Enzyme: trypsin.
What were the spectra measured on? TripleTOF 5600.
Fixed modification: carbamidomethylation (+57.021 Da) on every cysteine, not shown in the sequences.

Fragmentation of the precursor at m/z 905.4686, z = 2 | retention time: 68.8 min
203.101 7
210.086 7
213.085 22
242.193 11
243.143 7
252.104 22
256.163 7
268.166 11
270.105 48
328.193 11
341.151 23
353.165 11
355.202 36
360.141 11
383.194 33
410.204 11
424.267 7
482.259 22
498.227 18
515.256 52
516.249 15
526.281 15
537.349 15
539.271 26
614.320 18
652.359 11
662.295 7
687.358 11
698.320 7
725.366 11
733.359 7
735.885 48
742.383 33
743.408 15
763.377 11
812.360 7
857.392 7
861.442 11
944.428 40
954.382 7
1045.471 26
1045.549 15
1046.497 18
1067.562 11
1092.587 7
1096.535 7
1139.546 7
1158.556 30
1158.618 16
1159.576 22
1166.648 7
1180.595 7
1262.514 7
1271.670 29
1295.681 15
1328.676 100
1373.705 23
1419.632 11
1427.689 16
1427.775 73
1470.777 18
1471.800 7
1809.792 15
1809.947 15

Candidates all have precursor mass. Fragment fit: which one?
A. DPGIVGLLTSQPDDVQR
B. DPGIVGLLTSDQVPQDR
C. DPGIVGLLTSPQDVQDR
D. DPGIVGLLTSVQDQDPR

B; DPGIVGLLTSDQVPQDR. b and y ion matches: 11 for A, 15 for B, 11 for C and 13 for D.

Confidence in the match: 99%
Fragment ions:
| m/z | ion |
|---|---|
| 1328.676 | y12 |
| 1427.775 | y13 |
| 515.256 | y4 |
| 270.105 | b3 |
| 944.428 | y8 |
| 383.194 | b4 |
| 742.383 | y6 |
| 1158.556 | y10 |
| 1271.670 | y11 |
| 1045.471 | y9 |
| 213.085 | b2 |
| 482.259 | b5 |
| 498.227 | y4-NH3 |
| 614.320 | y5 |
| 1295.681 | b13 |
| 268.166 | internal-PGI |
| 652.359 | b7 |
| 725.366 | y6-NH3 |